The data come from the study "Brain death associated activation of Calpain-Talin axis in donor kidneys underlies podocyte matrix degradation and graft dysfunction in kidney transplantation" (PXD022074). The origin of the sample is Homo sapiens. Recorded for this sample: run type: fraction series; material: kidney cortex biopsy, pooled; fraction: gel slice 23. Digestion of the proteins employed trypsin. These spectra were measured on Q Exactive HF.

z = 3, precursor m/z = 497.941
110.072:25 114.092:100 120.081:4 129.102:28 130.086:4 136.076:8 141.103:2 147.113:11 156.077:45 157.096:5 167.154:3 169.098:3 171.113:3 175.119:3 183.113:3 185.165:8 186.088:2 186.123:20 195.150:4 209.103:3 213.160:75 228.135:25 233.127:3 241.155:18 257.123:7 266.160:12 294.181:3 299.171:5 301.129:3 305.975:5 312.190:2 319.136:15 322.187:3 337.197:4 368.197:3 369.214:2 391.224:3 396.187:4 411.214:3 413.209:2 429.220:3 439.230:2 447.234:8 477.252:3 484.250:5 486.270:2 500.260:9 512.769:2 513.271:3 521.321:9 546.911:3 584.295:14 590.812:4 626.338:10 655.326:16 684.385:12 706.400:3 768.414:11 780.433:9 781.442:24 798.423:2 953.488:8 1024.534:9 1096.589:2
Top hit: (ac)-VVAGVANALAHKYH (0.85)
Modified residues: acetylation on the N-terminus | Molecular formula: C68H106N20O18 | Precursor neutral mass: 1490.801 Da
Peaks accounted for: 110.072: imm. H; 114.092: a1; 129.102: internal-GV-CO; 136.076: imm. Y; 156.077: y1; 157.096: internal-GV; 171.113: internal-VA; 186.088: internal-AN; 209.103: internal-AH; 213.160: a2; 228.135: internal-VAG; 241.155: b2; 257.123: internal-ANA; 266.160: internal-HK; 294.181: b3-H2O; 299.171: internal-NAL; 301.129: y2-H2O; 312.190: b3; 319.136: y2; 322.187: internal-LAH; 337.197: internal-AHK; 369.214: b4; 447.234: y3; 477.252: y8^2; 500.260: internal-AHKY; 512.769: y9^2; 513.271: y9^2 isotope; 584.295: y4; 590.812: y11^2; 626.338: y12^2; 655.326: y5; 768.414: y6; 953.488: y8; 1024.534: y9